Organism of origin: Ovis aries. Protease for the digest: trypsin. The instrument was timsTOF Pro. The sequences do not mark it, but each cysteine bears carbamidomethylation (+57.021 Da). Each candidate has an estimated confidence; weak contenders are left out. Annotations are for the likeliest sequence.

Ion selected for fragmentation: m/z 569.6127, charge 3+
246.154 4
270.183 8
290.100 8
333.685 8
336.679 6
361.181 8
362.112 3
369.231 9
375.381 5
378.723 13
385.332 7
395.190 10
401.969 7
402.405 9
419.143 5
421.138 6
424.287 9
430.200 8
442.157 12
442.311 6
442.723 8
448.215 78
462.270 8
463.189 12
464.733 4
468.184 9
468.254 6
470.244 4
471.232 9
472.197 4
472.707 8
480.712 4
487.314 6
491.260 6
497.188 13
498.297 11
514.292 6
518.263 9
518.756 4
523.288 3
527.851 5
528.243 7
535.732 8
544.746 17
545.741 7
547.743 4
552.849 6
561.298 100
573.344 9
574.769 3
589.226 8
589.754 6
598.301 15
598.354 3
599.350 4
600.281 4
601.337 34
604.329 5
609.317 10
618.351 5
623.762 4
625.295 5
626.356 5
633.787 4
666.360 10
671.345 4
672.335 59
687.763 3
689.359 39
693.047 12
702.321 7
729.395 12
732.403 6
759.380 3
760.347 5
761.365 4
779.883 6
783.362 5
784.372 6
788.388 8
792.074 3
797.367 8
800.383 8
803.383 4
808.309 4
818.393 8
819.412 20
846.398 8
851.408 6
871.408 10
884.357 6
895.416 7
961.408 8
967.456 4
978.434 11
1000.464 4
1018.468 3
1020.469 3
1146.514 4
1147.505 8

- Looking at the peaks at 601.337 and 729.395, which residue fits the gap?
  Taking the difference yields 128.058, in agreement with glutamine (Q), residue mass 128.059.

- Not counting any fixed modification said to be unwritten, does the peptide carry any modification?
  Modifications to report: none.

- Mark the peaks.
  y2 +AR	246.154
y3 +D	361.181
y4 +S	448.215
y5 +L	561.298
y6 +Q	689.359
y7 +E	818.393
y8 +C	978.434
y13 2+	788.388
b5	601.337
b6 +Q	729.395
b8 +CE	1018.468
b9 +Q	1146.514
y4-H2O	430.200
y6-H2O	671.345
y6-NH3	672.335
y7-H2O	800.383
y8-NH3	961.408
y8-H2O 2+	480.712
y9-H2O 2+	544.746
y13-NH3 2+	779.883
b4-H2O	470.244
b4-NH3	471.232
b7-H2O	871.408
b8-H2O	1000.464
a5	573.344

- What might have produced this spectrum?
  MKLDIQCEQLSDAR (prob. 99%)

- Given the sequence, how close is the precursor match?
  A theoretical m/z of 569.6115 puts the error at +2.1 ppm.